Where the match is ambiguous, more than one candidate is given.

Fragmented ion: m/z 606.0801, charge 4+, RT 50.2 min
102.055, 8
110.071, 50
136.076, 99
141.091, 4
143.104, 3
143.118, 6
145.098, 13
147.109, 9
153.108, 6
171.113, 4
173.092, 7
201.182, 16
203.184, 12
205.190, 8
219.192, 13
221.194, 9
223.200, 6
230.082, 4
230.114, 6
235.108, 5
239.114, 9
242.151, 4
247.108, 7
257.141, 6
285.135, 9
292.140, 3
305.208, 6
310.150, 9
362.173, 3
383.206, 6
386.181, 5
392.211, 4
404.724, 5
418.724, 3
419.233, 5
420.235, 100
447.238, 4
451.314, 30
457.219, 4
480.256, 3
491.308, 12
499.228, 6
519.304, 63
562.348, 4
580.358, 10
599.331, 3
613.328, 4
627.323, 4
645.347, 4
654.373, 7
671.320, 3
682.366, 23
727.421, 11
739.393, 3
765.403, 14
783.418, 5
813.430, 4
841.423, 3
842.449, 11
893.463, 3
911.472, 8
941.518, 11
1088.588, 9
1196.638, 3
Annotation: 102.055 (imm E); 110.071 (imm H); 136.076 (imm Y); 143.118 (internal-GI-CO); 171.113 (internal-GI); 173.092 (internal-TA); 230.114 (internal-TAG); 239.114 (internal-TH); 292.140 (internal-ATH-H2O); 305.208 (cleaved tag); 310.150 (internal-ATH); 386.181 (internal-THF); 420.235 (b_1); 451.314 (y_1); 457.219 (internal-ATHF); 491.308 (a_2); 499.228 (internal-HFVD); 519.304 (b_2); 562.348 (y_2-H2O); 580.358 (y_2); 613.328 (y_7^2+); 654.373 (a_3); 682.366 (b_3); 727.421 (y_3); 765.403 (b_4-H2O); 783.418 (b_4); 842.449 (y_4); 893.463 (b_6-H2O); 911.472 (b_6); 941.518 (y_5); 1088.588 (y_6); 1196.638 (b_9)
Ranked matches: {"[+304.2054]-DVYTAGIATHFVDFEK[+304.2054]": "99%"}
PTMs: an iTRAQ 8-plex tag on the N-terminus and an iTRAQ 8-plex tag on K16; Precursor mass error: +3.1 ppm; Cleavages seen: 12 of 15

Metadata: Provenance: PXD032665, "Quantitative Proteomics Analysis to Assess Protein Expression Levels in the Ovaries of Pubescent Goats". Sample organism: Capra hircus. Sample conditions: strain: Anhui white goat; material: ovary; itraq mix: prepubertal and pubertal ovaries. The protease used was trypsin. The instrument used was Q Exactive HF.